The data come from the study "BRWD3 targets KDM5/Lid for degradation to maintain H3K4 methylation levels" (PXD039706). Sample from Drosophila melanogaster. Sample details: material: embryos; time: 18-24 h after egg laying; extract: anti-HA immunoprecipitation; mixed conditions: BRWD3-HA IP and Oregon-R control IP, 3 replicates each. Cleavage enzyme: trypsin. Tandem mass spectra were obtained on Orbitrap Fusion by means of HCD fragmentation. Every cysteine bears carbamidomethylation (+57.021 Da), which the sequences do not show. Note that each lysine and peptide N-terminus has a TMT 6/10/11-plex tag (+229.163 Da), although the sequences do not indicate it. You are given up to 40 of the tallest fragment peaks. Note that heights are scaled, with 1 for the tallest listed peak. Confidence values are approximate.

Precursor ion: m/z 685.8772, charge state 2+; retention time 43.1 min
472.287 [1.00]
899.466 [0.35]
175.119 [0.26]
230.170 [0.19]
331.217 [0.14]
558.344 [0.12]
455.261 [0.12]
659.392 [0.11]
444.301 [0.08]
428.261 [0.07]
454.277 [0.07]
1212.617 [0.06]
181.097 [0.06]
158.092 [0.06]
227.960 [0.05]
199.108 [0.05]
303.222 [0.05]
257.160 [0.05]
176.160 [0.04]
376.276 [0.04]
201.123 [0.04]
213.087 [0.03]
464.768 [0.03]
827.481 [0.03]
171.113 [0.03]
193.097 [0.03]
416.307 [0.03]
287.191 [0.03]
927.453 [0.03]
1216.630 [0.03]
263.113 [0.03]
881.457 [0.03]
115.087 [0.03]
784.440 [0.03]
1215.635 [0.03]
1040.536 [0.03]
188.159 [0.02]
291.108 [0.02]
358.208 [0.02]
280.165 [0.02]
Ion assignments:
m/z 175.119: y1 +R
m/z 472.287: y4 +PTV
m/z 927.453: y8
m/z 1040.536: y9 +L
m/z 331.217: b1 +T
m/z 444.301: b2 +L
m/z 558.344: b3 +N
m/z 784.440: b5 +EP
m/z 899.466: b6 +D
m/z 158.092: y1-NH3
m/z 257.160: y2-NH3
m/z 358.208: y3-NH3
m/z 454.277: y4-H2O
m/z 455.261: y4-NH3
m/z 881.457: b6-H2O
m/z 303.222: a1
m/z 416.307: a2
m/z 171.113: internal-PT-CO
m/z 181.097: internal-PT-H2O
m/z 199.108: internal-PT
m/z 201.123: internal-TV
m/z 213.087: internal-PD
m/z 230.170: intact tag
Assignment: TLNEPDPTVR (0.99)
Modifications: only the fixed ones
Chemical formula: C56[13C]4H100N15[15N]O20
Calculated monoisotopic mass: 1369.7404 Da
Precursor error: -0.4 ppm
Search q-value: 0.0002